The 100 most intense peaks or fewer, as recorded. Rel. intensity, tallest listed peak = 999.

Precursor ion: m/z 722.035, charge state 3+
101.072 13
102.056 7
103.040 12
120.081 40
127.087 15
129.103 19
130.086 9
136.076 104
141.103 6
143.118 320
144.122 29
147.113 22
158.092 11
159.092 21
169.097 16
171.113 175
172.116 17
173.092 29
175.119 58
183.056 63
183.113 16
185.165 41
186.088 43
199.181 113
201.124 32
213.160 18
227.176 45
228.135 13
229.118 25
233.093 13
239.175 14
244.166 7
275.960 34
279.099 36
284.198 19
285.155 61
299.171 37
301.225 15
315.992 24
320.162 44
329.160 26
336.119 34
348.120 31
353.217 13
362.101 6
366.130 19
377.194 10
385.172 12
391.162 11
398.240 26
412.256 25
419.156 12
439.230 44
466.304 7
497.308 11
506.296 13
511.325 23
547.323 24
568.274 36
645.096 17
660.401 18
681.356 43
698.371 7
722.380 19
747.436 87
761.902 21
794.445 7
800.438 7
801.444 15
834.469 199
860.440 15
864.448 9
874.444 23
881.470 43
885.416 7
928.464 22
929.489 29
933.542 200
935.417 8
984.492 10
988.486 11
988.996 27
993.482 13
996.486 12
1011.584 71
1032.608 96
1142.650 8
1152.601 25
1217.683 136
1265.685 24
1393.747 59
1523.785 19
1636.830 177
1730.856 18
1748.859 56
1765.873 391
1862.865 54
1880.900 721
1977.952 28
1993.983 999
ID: AVLDENEQLRDSLLEYTR (confidence 99%)
Matched intensity: 64%
Cleavages seen: 14 of 17
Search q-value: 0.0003
Precursor neutral mass: 2163.083 Da
Labelled peaks:
y1 175.12
y3 439.23
y4 568.27
y5 681.36
y6 794.45
y7 881.47
y9 1152.60
y10 1265.69
y11 1393.75
y12++ 761.90
y13 1636.83
y14 1765.87
y15 1880.90
y16 1993.98
b2 171.11
b3 284.20
y1-NH3 158.09
y7-NH3 864.45
y14-NH3 1748.86
y16-H2O++ 988.49
a2 143.12
int SL-H2O 183.11
int VL-CO 185.17
int LL-CO 199.18
int SL 201.12
int VL 213.16
int LL 227.18
int LD 229.12
Imm-Q 101.07
Imm-E 102.06
Imm-Y 136.08
a2 13C 144.12
b2 13C 172.12

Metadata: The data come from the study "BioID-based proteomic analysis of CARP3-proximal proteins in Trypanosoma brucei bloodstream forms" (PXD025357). Organism of origin: Trypanosoma brucei. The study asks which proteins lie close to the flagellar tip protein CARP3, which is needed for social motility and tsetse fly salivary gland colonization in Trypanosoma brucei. The digest was prepared with trypsin. Instrument: Q Exactive. Fragment m/z values are singly charged equivalents where a charge could be assigned, and as recorded otherwise.